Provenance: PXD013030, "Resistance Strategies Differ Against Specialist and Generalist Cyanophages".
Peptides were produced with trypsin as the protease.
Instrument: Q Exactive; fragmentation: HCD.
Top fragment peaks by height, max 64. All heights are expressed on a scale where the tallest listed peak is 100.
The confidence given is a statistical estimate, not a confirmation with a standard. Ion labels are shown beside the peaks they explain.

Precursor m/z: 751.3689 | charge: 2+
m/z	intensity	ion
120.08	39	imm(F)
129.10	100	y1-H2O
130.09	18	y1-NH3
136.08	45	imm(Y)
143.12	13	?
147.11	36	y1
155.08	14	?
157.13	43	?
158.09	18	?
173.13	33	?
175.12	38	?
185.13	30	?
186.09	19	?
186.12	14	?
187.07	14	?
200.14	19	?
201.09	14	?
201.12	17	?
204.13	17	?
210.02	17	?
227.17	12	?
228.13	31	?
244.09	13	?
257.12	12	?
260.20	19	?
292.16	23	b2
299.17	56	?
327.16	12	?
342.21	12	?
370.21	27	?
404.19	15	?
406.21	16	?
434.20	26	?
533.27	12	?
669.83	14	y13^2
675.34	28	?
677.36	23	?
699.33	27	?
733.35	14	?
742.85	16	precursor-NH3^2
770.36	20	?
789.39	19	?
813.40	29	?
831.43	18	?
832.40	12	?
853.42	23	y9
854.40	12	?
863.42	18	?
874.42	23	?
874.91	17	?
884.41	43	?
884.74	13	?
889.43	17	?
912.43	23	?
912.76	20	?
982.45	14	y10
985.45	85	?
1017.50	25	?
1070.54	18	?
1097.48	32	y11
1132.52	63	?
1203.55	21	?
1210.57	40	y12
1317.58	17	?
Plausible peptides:
  YKIDEGGGAFYGPK [90%]
PTMs: none; Elemental formula: C70H100N16O21; Theoretical neutral mass: 1500.7249 Da; Backbone bonds with an ion: 6 of 13; Observed mass: 1500.723 Da; Stretches of unproven order: G6-P13